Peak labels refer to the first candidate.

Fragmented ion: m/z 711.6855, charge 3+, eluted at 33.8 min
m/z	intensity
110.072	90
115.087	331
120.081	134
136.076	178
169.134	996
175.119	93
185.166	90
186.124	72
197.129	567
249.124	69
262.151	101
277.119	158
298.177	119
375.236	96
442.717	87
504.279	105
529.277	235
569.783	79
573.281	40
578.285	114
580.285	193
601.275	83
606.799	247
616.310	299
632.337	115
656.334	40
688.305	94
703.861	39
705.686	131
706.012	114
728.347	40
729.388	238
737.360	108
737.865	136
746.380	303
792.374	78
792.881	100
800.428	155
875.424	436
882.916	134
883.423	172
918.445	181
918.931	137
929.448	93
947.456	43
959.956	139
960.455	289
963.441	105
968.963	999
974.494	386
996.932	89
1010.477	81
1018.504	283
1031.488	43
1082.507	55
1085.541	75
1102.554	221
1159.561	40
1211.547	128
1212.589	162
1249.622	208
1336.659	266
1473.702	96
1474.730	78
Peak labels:
175.119 y1
262.151 y2
375.236 y3
504.279 y4
632.337 y5
746.380 y6
875.424 y7
974.494 y8
1102.554 y9
1249.622 y10
1336.659 y11
1473.702 y12
737.360 y12++
882.916 y14++
918.445 y15++
968.963 y16++
1018.504 y17++
197.129 b2
298.177 b3
442.717 b8++
1031.488 b9
1159.561 b10
580.285 b10++
616.310 y10-H2O++
728.347 y12-H2O++
792.881 y13-NH3++
959.956 y16-H2O++
960.455 y16-NH3++
169.134 a2
705.686 prec-H2O+++
706.012 prec-NH3+++
110.072 imm(H)
120.081 imm(F)
136.076 imm(Y)
737.865 y12++ isotope
883.423 y14++ isotope
Candidate peptides: {"PVTAYQHSFQVENQELSR": 0.99}
Mods: none; Monoisotopic mass: 2132.0287 Da; Mass error: +2.8 ppm; From protein: G-protein coupled receptor family C group 5 member D (GPRC5D, Q9NZD1); Protein positions: 281-298; Species: Homo sapiens; Precursor neutral mass: 2132.035 Da; Stretches of unproven order: Y5-Q6

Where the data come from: Species: Homo sapiens. Fragmentation | HCD.